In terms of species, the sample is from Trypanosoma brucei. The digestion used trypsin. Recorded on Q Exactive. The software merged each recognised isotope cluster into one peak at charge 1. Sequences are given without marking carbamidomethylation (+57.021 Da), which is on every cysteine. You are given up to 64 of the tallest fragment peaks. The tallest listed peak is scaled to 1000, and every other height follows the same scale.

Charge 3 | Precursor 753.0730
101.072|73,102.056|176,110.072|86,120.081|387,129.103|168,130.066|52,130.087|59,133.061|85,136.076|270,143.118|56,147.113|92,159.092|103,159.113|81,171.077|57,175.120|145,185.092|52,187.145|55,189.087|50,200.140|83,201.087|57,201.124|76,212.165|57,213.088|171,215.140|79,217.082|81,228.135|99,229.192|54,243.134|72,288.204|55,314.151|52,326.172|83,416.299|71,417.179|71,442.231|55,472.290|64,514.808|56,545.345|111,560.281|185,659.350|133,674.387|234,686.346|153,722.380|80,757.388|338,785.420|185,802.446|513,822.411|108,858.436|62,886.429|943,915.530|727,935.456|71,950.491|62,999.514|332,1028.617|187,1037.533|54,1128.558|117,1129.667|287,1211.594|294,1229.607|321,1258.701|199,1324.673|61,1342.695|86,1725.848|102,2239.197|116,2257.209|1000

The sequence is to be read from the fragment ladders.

Precursor neutral mass is 2256.197 Da (m/z 753.0730, charge state 3+).

Stepping through the y ions from the C-terminus, beginning from water plus a proton (19.018):
y1 175.120: +156.102 = R
y2 288.204: +113.084 = L/I
y3 416.299: +128.095 = K
y4 545.345: +129.046 = E
y5 674.387: +129.042 = E
y6 802.446: +128.059 = Q
y7 915.530: +113.084 = L/I
y8 1028.617: +113.087 = L/I
y9 1129.667: +101.050 = T
y10 1258.701: +129.034 = E
The gap from the last y ion to the whole peptide (MH+) is 998.50, which corresponds to a gap of unknown composition

b ladder, read from the N-terminal end, beginning with a proton (1.007):
b? 686.346: +685.339 = a gap of unknown composition
b? 757.388: +71.042 = A
b? 886.429: +129.041 = E
b? 999.514: +113.085 = L/I
b? 1128.558: +129.044 = E
b? 1229.607: +101.049 = T
b? 1342.695: +113.088 = L/I

From these steps alone: [gap 685.339]AELETLLQEEKLR. Each L may be isoleucine.

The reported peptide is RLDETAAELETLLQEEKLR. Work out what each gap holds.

685.339 Da is RLDETA, whose residues add up to 685.340.
Whole peptide: calculated 2256.196 Da, measured 2256.197.

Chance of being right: 99%
Peak annotations: [(101.07, "immonium Q"), (102.06, "immonium E"), (175.12, "y1"), (187.15, "internal-TL-28"), (200.14, "y3-17^2"), (201.09, "internal-AE"), (215.14, "internal-TL"), (243.13, "internal-EL"), (288.20, "y2"), (416.30, "y3"), (514.81, "y8^2"), (545.35, "y4"), (674.39, "y5"), (686.35, "b6"), (757.39, "b7"), (785.42, "y6-17"), (802.45, "y6"), (858.44, "a8"), (886.43, "b8"), (915.53, "y7"), (999.51, "b9"), (1028.62, "y8"), (1128.56, "b10"), (1129.67, "y9"), (1211.59, "b11-18"), (1229.61, "b11"), (1258.70, "y10"), (1324.67, "b12-18"), (1342.70, "b12"), (2257.21, "prec")]